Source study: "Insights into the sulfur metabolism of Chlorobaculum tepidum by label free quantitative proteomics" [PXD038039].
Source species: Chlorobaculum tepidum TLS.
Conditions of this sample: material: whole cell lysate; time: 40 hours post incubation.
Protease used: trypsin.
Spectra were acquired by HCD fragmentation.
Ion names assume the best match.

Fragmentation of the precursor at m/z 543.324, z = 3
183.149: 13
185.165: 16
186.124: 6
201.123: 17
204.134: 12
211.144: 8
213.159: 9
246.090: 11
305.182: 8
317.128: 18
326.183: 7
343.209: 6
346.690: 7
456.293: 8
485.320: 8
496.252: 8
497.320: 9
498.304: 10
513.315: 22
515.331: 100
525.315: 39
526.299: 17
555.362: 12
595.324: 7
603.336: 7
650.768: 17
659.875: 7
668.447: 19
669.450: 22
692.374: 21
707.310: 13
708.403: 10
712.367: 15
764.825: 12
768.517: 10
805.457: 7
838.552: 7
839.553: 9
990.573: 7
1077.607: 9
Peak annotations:
496.252 → y4
595.324 → y5
692.374 → y6
346.690 → y6²⁺
805.457 → y7
990.573 → y9
1077.607 → y10
603.336 → y11²⁺
659.875 → y12²⁺
708.403 → y13²⁺
213.159 → b2
185.165 → a2
Suggested sequence: LVPLQSGKLPVTGYR
Posterior probability: 99%
PTMs: none
Formula: C75H126N20O20
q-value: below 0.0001
From protein: Protein BatD (CT0078, Q8KG90)
Taxon: Chlorobaculum tepidum
Measured neutral mass: 1626.950 Da